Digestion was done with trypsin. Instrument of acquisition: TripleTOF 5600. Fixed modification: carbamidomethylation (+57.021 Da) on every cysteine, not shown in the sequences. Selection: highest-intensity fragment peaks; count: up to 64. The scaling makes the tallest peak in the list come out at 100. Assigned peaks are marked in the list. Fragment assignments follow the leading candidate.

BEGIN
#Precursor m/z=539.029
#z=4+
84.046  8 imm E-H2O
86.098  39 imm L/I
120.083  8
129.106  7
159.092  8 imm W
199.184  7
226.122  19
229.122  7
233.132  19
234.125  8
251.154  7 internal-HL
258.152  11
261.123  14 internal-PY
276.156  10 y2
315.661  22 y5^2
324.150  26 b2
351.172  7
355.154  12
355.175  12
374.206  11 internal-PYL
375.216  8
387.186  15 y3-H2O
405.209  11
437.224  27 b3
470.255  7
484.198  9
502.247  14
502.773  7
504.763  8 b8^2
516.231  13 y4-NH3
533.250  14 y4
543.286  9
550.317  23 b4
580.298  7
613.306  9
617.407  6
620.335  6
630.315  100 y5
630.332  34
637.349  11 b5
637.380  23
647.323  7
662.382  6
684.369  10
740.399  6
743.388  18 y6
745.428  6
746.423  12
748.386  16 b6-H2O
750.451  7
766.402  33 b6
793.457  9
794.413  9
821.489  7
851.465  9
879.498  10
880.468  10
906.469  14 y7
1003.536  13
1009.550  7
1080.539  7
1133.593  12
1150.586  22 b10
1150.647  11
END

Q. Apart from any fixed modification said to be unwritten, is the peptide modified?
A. No, none to report.

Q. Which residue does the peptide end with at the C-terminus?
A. Lysine [K].

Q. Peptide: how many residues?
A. Residues: 18.

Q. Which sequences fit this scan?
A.
1. WHLLSELEAAPYLPQEEK, probability 99%

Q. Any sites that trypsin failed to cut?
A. No.

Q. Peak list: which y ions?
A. y2, y4, y5, y6 and y7.

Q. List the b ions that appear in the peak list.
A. b2, b3, b4, b5, b6, b8 and b10.